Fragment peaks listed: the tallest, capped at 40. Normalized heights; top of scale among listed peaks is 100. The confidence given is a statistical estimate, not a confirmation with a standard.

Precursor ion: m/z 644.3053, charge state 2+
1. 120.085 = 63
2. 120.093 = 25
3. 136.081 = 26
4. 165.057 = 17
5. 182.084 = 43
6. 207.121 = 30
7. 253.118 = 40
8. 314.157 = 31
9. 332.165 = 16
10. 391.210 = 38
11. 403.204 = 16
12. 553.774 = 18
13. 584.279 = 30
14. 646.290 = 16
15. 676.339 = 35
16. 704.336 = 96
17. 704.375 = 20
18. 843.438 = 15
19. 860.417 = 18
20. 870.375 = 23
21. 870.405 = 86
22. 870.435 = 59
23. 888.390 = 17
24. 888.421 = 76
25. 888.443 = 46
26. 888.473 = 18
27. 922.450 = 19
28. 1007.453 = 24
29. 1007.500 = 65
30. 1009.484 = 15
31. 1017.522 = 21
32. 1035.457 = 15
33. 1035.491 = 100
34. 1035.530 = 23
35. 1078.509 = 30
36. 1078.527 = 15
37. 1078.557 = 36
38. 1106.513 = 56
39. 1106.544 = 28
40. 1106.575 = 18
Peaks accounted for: 182.084: y1 | 253.118: y2 | 332.165: internal-PSF | 391.210: b3 | 403.204: internal-PSFA | 553.774: b10^2 | 584.279: y5 | 676.339: a6 | 704.336: b6 | 860.417: a8 | 870.405: b8-H2O | 888.421: b8 | 1007.500: a9 | 1035.491: b9 | 1078.527: a10 | 1106.513: b10
Ranking:
1. SFRPSEPSFAY (confidence 99%)
Mods: none
Intensity explained: 54%
Precursor neutral mass: 1286.596 Da
Residues the ladder does not order: S1-R3, P4-E6, P7-S8

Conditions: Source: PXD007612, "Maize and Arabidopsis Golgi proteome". The study's record names Arabidopsis thaliana and Zea mays. Proteolysis: trypsin. The measurements were made on TripleTOF 5600.